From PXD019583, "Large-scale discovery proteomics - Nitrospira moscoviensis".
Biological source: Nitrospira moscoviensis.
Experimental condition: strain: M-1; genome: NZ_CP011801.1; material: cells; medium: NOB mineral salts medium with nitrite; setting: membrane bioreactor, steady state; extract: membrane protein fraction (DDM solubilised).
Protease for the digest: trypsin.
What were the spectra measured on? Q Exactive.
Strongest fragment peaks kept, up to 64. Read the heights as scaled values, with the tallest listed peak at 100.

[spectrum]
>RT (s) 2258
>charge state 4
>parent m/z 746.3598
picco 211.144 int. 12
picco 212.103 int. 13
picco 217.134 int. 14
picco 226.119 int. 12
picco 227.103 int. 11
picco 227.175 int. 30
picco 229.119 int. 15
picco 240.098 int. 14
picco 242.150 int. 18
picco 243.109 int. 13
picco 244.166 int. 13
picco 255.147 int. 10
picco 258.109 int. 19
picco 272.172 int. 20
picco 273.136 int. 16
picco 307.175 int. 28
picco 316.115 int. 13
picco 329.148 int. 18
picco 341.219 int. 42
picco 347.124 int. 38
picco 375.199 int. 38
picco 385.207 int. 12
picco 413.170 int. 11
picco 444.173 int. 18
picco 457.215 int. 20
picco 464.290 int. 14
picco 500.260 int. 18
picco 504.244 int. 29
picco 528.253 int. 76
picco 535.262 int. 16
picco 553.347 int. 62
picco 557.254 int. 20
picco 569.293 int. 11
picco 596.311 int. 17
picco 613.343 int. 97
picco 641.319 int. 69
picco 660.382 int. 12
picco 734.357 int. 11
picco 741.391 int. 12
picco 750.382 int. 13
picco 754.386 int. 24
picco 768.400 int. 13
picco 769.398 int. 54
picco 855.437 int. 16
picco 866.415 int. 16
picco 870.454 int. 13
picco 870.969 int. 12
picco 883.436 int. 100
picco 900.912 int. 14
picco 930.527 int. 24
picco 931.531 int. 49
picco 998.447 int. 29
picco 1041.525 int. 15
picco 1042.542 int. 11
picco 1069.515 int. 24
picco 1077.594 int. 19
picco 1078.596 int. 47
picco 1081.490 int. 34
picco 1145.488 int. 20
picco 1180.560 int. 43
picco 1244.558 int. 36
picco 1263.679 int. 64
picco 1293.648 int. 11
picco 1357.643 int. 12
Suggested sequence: RDGQALQNWLDAEQIVM(+15.99)DEIHEARE 0.98
Error: +5.5 ppm; Share of listed intensity explained: 45%; Bond coverage: 13 of 24; From protein: DUF2934 domain-containing protein (NITMOv2_3827, A0A0K2GGZ9); Organism: Nitrospira moscoviensis; Neutral mass: 2981.410 Da; Residues whose order the peaks leave open: R1-Q4, L6-Q7, D11-Q14, D18-E19, I20-H21, A23-E25
Ions assigned: y(3) = 375.199, y(4) = 504.244, y(6) = 754.386, y(8) = 998.447, y(9) = 1145.488, y(10) = 1244.558, y(11) = 1357.643, y(15)^2+ = 900.912, b(4) = 457.215, b(5) = 528.253, b(7) = 769.398, b(7)^2+ = 385.207, b(8) = 883.436, b(9) = 1069.515, b(9)^2+ = 535.262, y(9)-CH4SO = 1081.490, y(10)-CH4SO = 1180.560, y(11)-CH4SO = 1293.648, y(12)-H2O^2+ = 734.357, b(8)-NH3 = 866.415, a(5) = 500.260, a(9) = 1041.525, internal-DAE = 316.115, internal-AEQ = 329.148, internal-QIV = 341.219, internal-DAEQ = 444.173